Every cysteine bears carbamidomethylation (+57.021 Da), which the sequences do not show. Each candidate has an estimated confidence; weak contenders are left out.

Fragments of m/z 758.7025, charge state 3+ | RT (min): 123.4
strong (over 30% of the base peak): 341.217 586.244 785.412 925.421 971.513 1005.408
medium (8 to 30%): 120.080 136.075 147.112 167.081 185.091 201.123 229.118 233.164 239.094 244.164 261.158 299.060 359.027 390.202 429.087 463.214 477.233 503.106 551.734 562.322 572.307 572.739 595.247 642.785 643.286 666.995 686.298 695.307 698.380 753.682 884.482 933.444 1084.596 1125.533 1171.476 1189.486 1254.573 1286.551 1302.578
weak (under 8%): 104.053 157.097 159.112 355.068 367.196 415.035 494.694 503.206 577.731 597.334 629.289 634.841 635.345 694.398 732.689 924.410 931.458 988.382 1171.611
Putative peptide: METTHSFGNPSISVSTQQPPK at M+1 (90%)
Modified residues: none
Calculated monoisotopic mass: 2272.0794 Da
Matched intensity: 62%
Source protein: Lipoma-preferred partner (LPP, Q93052)
Position in protein: 23-43
Residues the ladder does not order: M1-N9
Interpreted peaks: 341.217 -> y3 | 785.412 -> y7 | 971.513 -> y9 | 1005.408 -> b9 | 586.244 -> b11-H2O^2 | 1084.596 -> y10 | 884.482 -> y8 | 686.298 -> b13-H2O^2 | 1171.476 -> b11-H2O | 698.380 -> y6 | 595.247 -> b11^2 | 120.080 -> imm F | 244.164 -> y2 | 201.123 -> SI internal | 167.081 -> PS-H2O internal | 1189.486 -> b11 | 147.112 -> y1 | 695.307 -> b13^2 | 551.734 -> b10^2 | 185.091 -> PS internal | 643.286 -> b12-H2O^2 13C | 642.785 -> b12-H2O^2 | 1302.578 -> b12 | 635.345 -> y12^2 13C | 988.382 -> b9-NH3 | 597.334 -> y5 | 104.053 -> imm M | 634.841 -> y12^2 | 494.694 -> b9-NH3^2 | 157.097 -> PS-CO internal | 503.206 -> b9^2

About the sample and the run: Biological source: Homo sapiens. Experimental condition: material: cells; strain: 143B.TK- and its rho0 derivative (mixed); method: SILAC labelling, Q Exactive; silac mix: rho0 cells versus parental 143B.TK- cells; fraction: pH 8. Digest: trypsin. Fragmentation: HCD.